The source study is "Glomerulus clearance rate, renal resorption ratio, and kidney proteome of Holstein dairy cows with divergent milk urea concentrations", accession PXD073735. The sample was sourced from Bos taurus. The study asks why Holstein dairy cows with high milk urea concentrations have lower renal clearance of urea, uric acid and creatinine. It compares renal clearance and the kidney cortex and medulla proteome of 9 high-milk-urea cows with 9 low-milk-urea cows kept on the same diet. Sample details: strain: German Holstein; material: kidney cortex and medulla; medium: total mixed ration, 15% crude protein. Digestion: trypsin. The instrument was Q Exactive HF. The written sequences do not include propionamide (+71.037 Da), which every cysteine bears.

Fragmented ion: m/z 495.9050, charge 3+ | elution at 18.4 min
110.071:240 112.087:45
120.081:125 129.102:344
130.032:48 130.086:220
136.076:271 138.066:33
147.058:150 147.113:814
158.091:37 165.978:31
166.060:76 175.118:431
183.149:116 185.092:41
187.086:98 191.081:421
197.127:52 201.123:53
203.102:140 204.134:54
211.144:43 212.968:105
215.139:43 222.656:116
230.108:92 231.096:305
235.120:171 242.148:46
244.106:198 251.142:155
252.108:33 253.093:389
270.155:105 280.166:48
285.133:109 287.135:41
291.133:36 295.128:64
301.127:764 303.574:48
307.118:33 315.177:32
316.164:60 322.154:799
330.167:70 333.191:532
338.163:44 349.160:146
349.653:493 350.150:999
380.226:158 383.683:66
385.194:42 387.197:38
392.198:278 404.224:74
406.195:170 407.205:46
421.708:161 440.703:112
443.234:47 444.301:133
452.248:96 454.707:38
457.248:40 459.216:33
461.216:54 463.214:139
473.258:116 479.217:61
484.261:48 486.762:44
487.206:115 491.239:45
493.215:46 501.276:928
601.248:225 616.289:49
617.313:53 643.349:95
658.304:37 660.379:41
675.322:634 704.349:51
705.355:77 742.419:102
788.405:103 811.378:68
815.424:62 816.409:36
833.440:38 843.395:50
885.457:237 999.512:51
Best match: HDPHNPLCPGATR
Confidence in the match: 0.98
Modifications: only the fixed ones | Precursor mass error: -0.7 ppm | Intensity explained: 45% | Bonds covered: 8 of 12 | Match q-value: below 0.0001 | Organism: Bos taurus | Neutral mass: 1484.693 Da | Order not fixed by the main ion series: H1-D2, P3-H4, G10-T12
Matched peaks: 110.07: imm(H); 112.09: imm(R-NH3); 158.09: y1-NH3; 175.12: y1; 183.15: internal-PL-CO; 211.14: internal-PL; 235.12: internal-PH; 244.11: b4²⁺; 251.14: y5²⁺; 252.11: internal-HN; 253.09: b2; 301.13: b5²⁺; 322.15: a3; 338.16: y6²⁺; 349.16: internal-PHN; 349.65: b6²⁺; 387.20: y4-NH3; 404.22: y4; 406.20: b7²⁺; 443.23: y8²⁺; 487.21: b4; 493.22: b8²⁺; 501.28: y5; 601.25: b5; 617.31: y11²⁺; 675.32: y6; 788.41: y7; 811.38: b7; 885.46: y8